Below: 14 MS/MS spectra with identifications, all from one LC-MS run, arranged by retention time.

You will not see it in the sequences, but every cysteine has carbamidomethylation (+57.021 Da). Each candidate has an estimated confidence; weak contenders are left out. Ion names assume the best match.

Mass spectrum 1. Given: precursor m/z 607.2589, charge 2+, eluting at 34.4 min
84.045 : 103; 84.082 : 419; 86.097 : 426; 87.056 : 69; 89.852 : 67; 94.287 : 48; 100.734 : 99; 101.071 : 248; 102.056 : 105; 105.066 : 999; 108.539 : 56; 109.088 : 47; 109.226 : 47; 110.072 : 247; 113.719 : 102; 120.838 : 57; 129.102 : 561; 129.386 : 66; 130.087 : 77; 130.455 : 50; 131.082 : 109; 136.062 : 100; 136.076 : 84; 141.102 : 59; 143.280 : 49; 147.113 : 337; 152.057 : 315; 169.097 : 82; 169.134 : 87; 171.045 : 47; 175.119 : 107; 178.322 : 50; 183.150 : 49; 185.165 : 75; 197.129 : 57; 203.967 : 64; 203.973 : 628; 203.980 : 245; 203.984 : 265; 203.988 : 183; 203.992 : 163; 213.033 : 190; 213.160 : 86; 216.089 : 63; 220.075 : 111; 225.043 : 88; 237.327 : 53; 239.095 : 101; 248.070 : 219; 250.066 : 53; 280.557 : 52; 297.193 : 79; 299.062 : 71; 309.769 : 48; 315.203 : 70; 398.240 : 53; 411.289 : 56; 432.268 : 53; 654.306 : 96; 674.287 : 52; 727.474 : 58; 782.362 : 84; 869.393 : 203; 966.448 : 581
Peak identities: 175.119 y1 +R | 654.306 y5 | 782.362 y6 +Q | 869.393 y7 +S | 966.448 y8 +P | 248.070 b2 +SC | 220.075 a2 | 84.045 immonium Q-17 | 101.071 immonium Q
Leading candidate: SCPSQFTCAR (probable)
Elemental formula: C48H76N16O17S2; Residues the ladder does not order: S1-C2, F6-A9

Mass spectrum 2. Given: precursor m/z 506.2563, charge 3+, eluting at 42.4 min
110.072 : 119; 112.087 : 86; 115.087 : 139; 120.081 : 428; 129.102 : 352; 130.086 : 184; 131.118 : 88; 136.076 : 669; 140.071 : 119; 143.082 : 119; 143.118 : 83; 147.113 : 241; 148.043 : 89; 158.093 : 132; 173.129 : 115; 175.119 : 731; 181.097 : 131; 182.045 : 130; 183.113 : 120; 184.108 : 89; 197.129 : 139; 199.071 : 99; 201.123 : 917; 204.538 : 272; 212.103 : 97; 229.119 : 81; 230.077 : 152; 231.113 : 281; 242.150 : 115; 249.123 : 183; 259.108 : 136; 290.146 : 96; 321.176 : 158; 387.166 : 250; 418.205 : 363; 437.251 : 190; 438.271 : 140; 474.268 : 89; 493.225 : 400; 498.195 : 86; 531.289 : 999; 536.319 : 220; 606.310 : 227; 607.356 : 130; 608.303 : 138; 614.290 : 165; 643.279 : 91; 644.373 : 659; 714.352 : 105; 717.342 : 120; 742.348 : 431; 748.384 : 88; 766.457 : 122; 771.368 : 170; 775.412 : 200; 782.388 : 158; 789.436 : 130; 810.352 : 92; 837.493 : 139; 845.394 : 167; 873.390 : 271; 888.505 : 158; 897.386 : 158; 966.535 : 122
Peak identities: 175.119 y1 +R | 290.146 y2 +D | 418.205 y3 +Q | 531.289 y4 +L | 644.373 y5 +I | 775.412 y6 +M | 614.290 b5 | 742.348 b6 +Q | 873.390 b7 +M | 158.093 y1-17 | 714.352 a6 | 845.394 a7 | 112.087 immonium R-17
Leading candidate: VDRENQMILQDR (confident)
Elemental formula: C61H105N21O22S; Residues the ladder does not order: V1-N5

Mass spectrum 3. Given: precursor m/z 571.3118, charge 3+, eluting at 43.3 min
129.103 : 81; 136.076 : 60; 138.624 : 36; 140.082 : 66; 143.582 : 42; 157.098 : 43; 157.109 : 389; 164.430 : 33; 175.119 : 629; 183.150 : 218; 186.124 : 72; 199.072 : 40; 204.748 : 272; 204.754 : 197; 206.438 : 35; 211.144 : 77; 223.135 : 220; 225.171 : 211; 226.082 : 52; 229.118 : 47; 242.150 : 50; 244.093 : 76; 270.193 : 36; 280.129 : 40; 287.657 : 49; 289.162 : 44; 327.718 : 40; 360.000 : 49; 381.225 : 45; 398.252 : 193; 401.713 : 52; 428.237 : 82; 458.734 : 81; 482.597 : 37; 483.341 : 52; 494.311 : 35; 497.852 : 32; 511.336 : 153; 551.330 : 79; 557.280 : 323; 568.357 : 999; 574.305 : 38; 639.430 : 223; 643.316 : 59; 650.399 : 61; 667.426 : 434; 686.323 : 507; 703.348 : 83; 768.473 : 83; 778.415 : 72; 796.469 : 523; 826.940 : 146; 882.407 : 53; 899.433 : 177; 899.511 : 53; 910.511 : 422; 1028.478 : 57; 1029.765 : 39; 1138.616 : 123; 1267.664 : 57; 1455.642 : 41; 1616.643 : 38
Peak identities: 175.119 y1 +R | 223.135 y3^2 +NR | 574.305 y4 +E | 287.657 y4^2 | 703.348 y5 +E | 401.713 y6^2 +V | 458.734 y7^2 +N | 778.415 y14^2 | 270.193 b2 +RL | 398.252 b4 +AG | 511.336 b5 +I | 568.357 b6 +G | 667.426 b7 +V | 796.469 b8 +E | 910.511 b9 +N | 1138.616 b11 +VE | 1267.664 b12 +E | 157.109 y1-18 | 428.237 y3-17 | 557.280 y4-17 | 686.323 y5-17 | 899.433 y7-17 | 1028.478 y8-17 | 381.225 b4-17 | 494.311 b5-17 | 551.330 b6-17 | 650.399 b7-17 | 483.341 a5 | 639.430 a7 | 768.473 a8 | 129.103 int. GV-28 | 157.098 int. GV | 226.082 int. EN-18 | 229.118 int. VE | 242.150 int. LAG | 244.093 int. EN
Leading candidate: RLAGIGVENVEENRR (confident)
Elemental formula: C70H122N26O24; Residues the ladder does not order: A3-G4, N13-R14

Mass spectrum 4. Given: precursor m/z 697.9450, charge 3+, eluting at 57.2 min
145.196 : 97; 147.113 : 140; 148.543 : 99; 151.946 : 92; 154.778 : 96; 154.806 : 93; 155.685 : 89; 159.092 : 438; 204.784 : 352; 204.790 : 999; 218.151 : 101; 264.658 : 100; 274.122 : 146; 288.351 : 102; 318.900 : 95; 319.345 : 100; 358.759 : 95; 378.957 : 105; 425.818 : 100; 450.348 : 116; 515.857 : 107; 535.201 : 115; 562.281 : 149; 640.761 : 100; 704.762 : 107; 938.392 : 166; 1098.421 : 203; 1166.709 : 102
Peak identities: 147.113 y1 +K | 218.151 y2 +A | 562.281 y5 +SQE | 938.392 y8 +TCD | 1098.421 y9 +C | 159.092 immonium W
Leading candidate: WQGSVCFECTCDSQEAK (probable)
Elemental formula: C85H126N24O32S3; Residues the ladder does not order: W1-E8, T10-D12, S13-E15

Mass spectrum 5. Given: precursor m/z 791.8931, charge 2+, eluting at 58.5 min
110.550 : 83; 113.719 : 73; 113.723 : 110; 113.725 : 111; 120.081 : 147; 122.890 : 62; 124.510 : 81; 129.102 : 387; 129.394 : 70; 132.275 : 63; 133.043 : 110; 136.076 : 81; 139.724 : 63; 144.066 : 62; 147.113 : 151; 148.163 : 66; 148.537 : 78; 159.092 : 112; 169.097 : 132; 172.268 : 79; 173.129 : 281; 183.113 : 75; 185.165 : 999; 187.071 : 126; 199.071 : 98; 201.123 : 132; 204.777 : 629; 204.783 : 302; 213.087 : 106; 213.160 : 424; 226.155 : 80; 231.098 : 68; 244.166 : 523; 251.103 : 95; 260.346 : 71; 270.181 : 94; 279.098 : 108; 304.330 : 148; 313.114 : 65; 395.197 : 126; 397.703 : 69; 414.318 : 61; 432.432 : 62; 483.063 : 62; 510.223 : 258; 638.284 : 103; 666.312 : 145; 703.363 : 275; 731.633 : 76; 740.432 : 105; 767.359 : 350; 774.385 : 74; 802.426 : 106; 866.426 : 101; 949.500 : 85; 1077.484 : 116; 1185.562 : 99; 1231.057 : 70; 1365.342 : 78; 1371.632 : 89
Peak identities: 147.113 y1 +K | 395.197 y3 +M[Oxidation]T | 510.223 y4 +D | 666.312 y6 +GV | 767.359 y7 +T | 866.426 y8 +V | 213.160 b2 +LV | 270.181 b3 +G | 129.102 y1-18 | 703.363 y7-64 | 802.426 y8-64 | 949.500 y9-64 | 185.165 a2 | 120.081 immonium F
Leading candidate: LVGENGFVTGVDM[Oxidation]TK (confident)
Elemental formula: C68H111N17O24S; Residues the ladder does not order: L1-V2, E4-F7, G10-V11, M13-T14

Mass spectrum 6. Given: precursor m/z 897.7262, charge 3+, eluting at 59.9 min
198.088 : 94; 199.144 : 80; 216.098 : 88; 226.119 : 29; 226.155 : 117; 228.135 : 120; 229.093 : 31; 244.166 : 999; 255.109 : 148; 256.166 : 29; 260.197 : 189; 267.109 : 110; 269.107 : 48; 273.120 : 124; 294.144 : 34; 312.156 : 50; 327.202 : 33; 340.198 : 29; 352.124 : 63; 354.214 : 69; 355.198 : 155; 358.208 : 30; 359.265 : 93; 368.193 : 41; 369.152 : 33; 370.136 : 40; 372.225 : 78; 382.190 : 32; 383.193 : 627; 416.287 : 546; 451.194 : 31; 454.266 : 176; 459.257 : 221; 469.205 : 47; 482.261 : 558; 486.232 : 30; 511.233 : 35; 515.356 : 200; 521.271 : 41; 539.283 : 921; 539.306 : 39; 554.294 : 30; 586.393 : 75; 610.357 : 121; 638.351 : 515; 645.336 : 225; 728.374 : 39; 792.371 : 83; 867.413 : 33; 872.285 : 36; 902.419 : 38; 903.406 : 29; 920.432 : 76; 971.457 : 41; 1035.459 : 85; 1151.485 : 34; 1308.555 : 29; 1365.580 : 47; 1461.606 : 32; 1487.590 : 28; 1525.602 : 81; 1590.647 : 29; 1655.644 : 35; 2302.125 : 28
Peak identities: 244.166 y2 +PK | 372.225 y3 +Q | 459.257 y4 +S | 645.336 y5 +W | 792.371 y6 +M[Oxidation] | 920.432 y7 +Q | 1035.459 y8 +D | 1308.555 y11 +GTD | 1365.580 y12 +G | 1525.602 y13 +C | 228.135 b3 +GIG | 226.155 y2-18 | 354.214 y3-18 | 355.198 y3-17 | 728.374 y6-64 | 902.419 y7-18 | 903.406 y7-17 | 971.457 y8-64 | 1461.606 y13-64 | 1590.647 y14-64 | 368.193 b5-18 | 198.088 int. GGT-18 | 216.098 int. GGT | 255.109 int. TGN-18 | 273.120 int. TGN | 327.202 int. NVL | 382.190 int. LMH | 511.233 int. LMHE
Leading candidate: GIGGTGNVLMHECGGTDDQM[Oxidation]WSQPK (probable)
Elemental formula: C110H171N33O40S3; Residues the ladder does not order: G1-G3, G4-E12, G15-D17, P24-K25

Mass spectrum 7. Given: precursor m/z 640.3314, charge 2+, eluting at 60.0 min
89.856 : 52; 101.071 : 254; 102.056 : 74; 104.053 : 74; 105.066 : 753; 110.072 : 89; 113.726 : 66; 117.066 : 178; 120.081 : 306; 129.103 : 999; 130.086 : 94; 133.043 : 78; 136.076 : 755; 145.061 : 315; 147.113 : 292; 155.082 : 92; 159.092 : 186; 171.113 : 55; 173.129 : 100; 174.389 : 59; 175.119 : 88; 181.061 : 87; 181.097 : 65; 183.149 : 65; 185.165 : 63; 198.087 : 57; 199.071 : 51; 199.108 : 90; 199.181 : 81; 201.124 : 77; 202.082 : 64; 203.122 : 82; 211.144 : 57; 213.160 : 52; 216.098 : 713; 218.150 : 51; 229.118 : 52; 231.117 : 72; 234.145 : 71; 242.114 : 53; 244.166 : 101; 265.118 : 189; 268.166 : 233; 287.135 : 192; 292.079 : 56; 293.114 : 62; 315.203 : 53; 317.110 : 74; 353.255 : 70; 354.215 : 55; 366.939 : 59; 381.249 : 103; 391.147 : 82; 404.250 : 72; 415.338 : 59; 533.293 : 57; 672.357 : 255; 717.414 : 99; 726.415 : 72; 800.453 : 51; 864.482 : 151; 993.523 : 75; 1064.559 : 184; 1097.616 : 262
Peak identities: 147.113 y1 +K | 234.145 y2 +S | 404.250 y4 +AV | 533.293 y5 +E | 717.414 y7 +AI | 864.482 y8 +F | 993.523 y9 +E | 1064.559 y10 +A | 216.098 b2 +SQ | 287.135 b3 +A | 129.103 y1-18 | 130.086 y1-17 | 315.203 y3-18 | 198.087 b2-18 | 199.071 b2-17 | 101.071 immonium Q | 102.056 immonium E | 120.081 immonium F
Leading candidate: SQAEFAIEAVSK (confident)
Elemental formula: C56H90N14O20; Residues the ladder does not order: S1-Q2, A6-I7, A9-V10

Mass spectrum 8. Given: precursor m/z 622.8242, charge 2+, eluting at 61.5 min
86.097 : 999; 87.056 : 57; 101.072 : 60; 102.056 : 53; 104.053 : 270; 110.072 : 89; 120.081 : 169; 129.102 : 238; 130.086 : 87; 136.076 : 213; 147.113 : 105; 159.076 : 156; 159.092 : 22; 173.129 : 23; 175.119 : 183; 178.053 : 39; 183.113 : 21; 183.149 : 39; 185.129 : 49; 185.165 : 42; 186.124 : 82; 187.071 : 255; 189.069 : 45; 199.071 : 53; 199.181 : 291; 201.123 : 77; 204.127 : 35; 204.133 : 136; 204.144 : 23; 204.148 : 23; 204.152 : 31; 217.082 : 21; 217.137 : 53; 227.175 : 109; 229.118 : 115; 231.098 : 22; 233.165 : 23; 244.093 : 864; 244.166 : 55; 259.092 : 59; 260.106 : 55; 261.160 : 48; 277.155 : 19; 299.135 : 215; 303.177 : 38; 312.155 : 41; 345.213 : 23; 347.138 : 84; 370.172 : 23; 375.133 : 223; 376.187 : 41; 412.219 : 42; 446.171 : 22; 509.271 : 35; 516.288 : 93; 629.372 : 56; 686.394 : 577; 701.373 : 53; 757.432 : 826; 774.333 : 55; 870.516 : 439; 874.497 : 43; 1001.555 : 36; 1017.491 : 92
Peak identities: 175.119 y1 +R | 303.177 y2 +Q | 516.288 y4 +NV | 629.372 y5 +L | 686.394 y6 +G | 757.432 y7 +A | 870.516 y8 +I | 1001.555 y9 +M | 187.071 b2 +DA | 244.093 b3 +G | 375.133 b4 +M | 159.076 a2 | 347.138 a4 | 185.129 int. IA | 189.069 int. GM | 260.106 int. AGM | 86.097 immonium L/I | 87.056 immonium N | 101.072 immonium Q | 104.053 immonium M
Leading candidate: DAGMIAGLNVQR (confident)
Elemental formula: C51H89N17O17S; Residues the ladder does not order: D1-A2, N9-V10

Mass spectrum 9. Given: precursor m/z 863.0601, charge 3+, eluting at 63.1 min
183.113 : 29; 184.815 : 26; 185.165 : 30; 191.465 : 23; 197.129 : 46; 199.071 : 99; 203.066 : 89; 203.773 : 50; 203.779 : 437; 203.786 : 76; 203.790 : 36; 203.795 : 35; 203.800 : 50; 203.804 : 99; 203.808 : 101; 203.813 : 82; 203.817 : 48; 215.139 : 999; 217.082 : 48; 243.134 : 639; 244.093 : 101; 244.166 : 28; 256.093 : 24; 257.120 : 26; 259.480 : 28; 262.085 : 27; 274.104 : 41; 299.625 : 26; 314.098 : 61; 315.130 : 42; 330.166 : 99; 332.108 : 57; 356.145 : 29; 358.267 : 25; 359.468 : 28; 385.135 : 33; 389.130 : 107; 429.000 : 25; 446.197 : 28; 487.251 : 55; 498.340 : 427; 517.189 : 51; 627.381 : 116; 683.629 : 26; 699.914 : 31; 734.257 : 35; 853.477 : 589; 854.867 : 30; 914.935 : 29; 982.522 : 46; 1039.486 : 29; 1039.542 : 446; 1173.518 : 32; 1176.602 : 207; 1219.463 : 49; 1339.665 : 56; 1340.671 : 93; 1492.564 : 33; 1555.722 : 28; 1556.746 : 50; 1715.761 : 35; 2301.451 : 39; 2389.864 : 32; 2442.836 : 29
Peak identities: 498.340 y4 | 627.381 y5 +E | 853.477 y7 +PE | 982.522 y8 +E | 1039.542 y9 +G | 1176.602 y10 +H | 1339.665 y11 +Y | 1715.761 y14 +CSE | 914.935 y15^2 +L | 243.134 b2 +LE | 330.166 b3 +S | 215.139 a2 | 199.071 int. ES-18 | 203.066 int. SD | 217.082 int. ES | 244.093 int. DQ | 256.093 int. SDA-18 | 274.104 int. SDA | 314.098 int. ESD-18 | 315.130 int. ADQ | 332.108 int. ESD | 356.145 int. EPE | 389.130 int. SDAD
Leading candidate: LESDADQLCSEYHGEPEEPIIR (confident)
Elemental formula: C109H167N29O42S; Residues the ladder does not order: L1-E2, D4-Q7, C9-E11, P16-E17, P19-R22

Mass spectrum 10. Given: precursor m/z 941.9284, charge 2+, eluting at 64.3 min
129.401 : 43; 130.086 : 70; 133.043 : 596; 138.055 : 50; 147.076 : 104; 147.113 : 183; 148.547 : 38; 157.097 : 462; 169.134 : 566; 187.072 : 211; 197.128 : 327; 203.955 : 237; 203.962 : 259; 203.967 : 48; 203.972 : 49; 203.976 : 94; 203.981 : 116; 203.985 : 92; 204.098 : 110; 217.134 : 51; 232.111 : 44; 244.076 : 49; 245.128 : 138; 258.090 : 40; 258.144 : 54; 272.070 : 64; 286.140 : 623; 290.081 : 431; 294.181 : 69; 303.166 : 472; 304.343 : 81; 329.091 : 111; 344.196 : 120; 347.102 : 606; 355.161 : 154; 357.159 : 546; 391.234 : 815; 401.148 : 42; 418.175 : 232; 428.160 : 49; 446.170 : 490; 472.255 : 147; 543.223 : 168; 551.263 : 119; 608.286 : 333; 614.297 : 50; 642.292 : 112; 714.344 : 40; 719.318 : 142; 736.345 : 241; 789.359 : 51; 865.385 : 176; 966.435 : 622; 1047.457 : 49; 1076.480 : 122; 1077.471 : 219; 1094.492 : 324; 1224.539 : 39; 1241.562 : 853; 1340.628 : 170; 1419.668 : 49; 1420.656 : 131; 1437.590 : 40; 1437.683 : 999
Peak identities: 147.113 y1 +K | 294.181 y2 +F | 391.234 y3 +P | 551.263 y4 +C | 608.286 y5 +G | 736.345 y6 +Q | 865.385 y7 +E | 966.435 y8 +T | 1094.492 y9 +Q | 1241.562 y10 +F | 1340.628 y11 +V | 1437.683 y12 +P | 157.097 b2 +VG | 286.140 b3 +E | 446.170 b4 +C | 543.223 b5 +P | 642.292 b6 +V | 789.359 b7 +F | 130.086 y1-17 | 719.318 y6-17 | 1076.480 y9-18 | 1077.471 y9-17 | 1224.539 y10-17 | 1419.668 y12-18 | 1420.656 y12-17 | 428.160 b4-18 | 258.144 a3 | 418.175 a4 | 614.297 a6 | 169.134 int. PV-28 | 187.072 int. GE | 197.128 int. PV | 217.134 int. PF-28 | 245.128 int. PF | 258.090 int. CP | 272.070 int. EC-18 | 290.081 int. EC | 329.091 int. GEC-18 | 344.196 int. PVF | 347.102 int. GEC | 357.159 int. CPV | 472.255 int. PVFQ | 133.043 immonium C(cam)
Leading candidate: VGECPVFQTEQGCPFK (confident)
Elemental formula: C82H123N21O26S2; Residues the ladder does not order: V1-G2

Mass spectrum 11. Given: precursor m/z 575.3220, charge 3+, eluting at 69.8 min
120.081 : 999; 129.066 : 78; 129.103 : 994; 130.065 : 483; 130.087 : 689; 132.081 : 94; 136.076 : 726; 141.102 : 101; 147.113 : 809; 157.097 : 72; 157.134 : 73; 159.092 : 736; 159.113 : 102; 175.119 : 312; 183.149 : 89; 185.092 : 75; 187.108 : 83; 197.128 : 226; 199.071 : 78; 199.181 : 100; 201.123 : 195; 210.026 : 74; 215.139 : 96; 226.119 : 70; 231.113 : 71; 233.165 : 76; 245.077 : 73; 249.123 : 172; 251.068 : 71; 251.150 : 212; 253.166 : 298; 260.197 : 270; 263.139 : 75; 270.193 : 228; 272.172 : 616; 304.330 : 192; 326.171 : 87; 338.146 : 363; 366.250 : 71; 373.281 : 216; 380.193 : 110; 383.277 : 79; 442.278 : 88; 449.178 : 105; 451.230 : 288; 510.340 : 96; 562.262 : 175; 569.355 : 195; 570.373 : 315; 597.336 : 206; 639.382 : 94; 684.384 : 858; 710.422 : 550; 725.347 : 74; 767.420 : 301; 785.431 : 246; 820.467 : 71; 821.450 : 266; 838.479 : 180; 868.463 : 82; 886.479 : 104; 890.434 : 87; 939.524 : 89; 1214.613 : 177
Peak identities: 147.113 y1 +K | 260.197 y2 +L | 373.281 y3 +L | 510.340 y4 +H | 639.382 y5 +E | 710.422 y6 +A | 838.479 y7 +Q | 939.524 y8 +T | 270.193 b2 +IR | 383.277 b3 +I | 569.355 b4 +W | 684.384 b5 +D | 785.431 b6 +T | 886.479 b7 +T | 1214.613 b10 +QAE | 129.103 y1-18 | 130.087 y1-17 | 820.467 y7-18 | 821.450 y7-17 | 253.166 b2-17 | 366.250 b3-17 | 767.420 b6-18 | 868.463 b7-18 | 251.150 int. HL | 338.146 int. AEH | 380.193 int. EHL | 451.230 int. AEHL | 159.092 immonium W
Leading candidate: IRIWDTTQAEHLLK (confident)
Elemental formula: C78H126N22O22; Residues the ladder does not order: I1-R2

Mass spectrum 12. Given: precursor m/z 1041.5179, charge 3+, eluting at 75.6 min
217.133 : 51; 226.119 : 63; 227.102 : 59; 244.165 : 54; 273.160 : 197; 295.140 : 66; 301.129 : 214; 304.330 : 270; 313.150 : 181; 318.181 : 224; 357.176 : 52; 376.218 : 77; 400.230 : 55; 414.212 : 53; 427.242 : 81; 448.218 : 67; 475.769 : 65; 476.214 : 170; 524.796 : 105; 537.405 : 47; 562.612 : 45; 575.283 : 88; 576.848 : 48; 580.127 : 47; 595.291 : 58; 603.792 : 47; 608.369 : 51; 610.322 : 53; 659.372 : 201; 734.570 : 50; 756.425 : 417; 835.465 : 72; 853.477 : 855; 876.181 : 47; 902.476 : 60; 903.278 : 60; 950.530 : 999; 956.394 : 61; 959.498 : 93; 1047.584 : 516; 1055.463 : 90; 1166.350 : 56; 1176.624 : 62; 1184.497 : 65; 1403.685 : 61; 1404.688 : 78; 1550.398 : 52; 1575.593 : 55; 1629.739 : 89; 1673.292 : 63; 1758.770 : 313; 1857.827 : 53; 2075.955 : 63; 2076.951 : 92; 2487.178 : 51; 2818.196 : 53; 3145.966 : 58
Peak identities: 376.218 y3 +TQK | 659.372 y6 +PSV | 756.425 y7 +P | 853.477 y8 +P | 427.242 y8^2 | 950.530 y9 +P | 475.769 y9^2 | 1047.584 y10 +P | 1176.624 y11 +E | 318.181 b3 +GIF | 2075.955 b18 | 835.465 y8-18 | 227.102 int. EP | 295.140 int. PTN-18 | 313.150 int. PTN | 476.214 int. PTNY | 575.283 int. PTNYV | 610.322 int. PPSVTQ | 2076.951 b18 isotope
Leading candidate: GIFPTNYVEVRPVDEDDEPPPPPSVTQK (probable)
Elemental formula: C140H212N34O47; Residues the ladder does not order: G1-F3, P4-D17, P23-V25, T26-K28

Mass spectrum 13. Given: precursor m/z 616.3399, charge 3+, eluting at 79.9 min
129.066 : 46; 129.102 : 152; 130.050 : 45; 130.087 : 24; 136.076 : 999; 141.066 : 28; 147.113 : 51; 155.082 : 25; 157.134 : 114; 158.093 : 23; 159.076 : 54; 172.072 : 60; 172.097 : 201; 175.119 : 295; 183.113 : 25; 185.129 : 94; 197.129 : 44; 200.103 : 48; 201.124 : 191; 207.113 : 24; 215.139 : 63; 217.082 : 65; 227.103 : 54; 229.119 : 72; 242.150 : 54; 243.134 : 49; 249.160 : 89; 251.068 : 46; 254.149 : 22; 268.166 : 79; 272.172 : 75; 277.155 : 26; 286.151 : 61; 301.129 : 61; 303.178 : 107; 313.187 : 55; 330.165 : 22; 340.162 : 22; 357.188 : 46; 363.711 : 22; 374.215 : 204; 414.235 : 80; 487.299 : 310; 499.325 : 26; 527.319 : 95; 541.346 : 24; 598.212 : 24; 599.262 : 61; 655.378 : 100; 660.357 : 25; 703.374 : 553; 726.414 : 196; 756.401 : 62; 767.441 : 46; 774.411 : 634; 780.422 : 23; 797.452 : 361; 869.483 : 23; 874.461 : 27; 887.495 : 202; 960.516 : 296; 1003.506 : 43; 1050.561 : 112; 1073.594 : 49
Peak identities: 175.119 y1 +R | 303.178 y2 +Q | 374.215 y3 +A | 487.299 y4 +L | 703.374 y6 +SE | 774.411 y7 +A | 887.495 y8 +L | 1050.561 y9 +Y | 414.235 b4 | 527.319 b5 +I | 655.378 b6 +Q | 726.414 b7 +A | 363.711 b7^2 | 797.452 b8 +A | 960.516 b9 +Y | 1073.594 b10 +L | 158.093 y1-17 | 286.151 y2-17 | 357.188 y3-17 | 756.401 y7-18 | 869.483 y8-18 | 183.113 b2-17 | 780.422 b8-17 | 499.325 a5 | 141.066 int. AS-18 | 157.134 int. LA-28 | 159.076 int. AS | 185.129 int. LA | 200.103 int. QA | 215.139 int. EL-28 | 217.082 int. SE | 242.150 int. IQ | 243.134 int. EL | 249.160 int. YL-28 | 277.155 int. YL | 313.187 int. IQA | 330.165 int. SEL | 136.076 immonium Y
Leading candidate: KADVIQAAYLASELAQR (confident)
Elemental formula: C81H135N23O26; Residues the ladder does not order: K1-V4, S12-E13

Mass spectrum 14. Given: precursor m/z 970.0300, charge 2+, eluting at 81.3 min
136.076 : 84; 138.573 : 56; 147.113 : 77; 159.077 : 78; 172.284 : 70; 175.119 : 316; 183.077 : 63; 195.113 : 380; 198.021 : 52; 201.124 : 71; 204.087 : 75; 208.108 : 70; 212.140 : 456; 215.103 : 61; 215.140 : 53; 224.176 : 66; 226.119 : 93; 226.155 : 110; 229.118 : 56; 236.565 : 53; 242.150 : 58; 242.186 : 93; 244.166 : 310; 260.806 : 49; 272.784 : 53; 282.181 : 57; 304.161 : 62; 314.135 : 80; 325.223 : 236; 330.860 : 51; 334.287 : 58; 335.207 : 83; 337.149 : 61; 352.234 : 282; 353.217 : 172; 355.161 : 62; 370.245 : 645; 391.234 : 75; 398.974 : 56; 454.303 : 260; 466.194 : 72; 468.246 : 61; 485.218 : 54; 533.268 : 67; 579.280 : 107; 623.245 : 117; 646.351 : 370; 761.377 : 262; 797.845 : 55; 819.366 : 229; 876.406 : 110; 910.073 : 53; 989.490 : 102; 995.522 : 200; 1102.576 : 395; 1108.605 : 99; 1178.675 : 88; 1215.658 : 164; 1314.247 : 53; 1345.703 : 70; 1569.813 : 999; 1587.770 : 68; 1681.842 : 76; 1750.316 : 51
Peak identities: 175.119 y1 +R | 304.161 y2 +E | 533.268 y4 +TQ | 646.351 y5 +L | 761.377 y6 +D | 876.406 y7 +D | 989.490 y8 +I | 1102.576 y9 +I | 1215.658 y10 +I | 1569.813 y13 +PQE | 242.186 b2 +KL | 370.245 b3 +Q | 1178.675 b10 | 224.176 b2-18 | 352.234 b3-18 | 353.217 b3-17 | 201.124 int. ID-28 | 215.140 int. LT | 226.119 int. QP | 229.118 int. ID | 242.150 int. LQ | 337.149 int. PQE-18 | 355.161 int. PQE | 468.246 int. PQEI
Leading candidate: KLQPQEIIIDDLTQER (confident)
Elemental formula: C84H143N23O29; Residues the ladder does not order: K1-L2, P4-E6, T13-Q14

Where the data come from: Digested with trypsin. Acquisition was done on Q Exactive.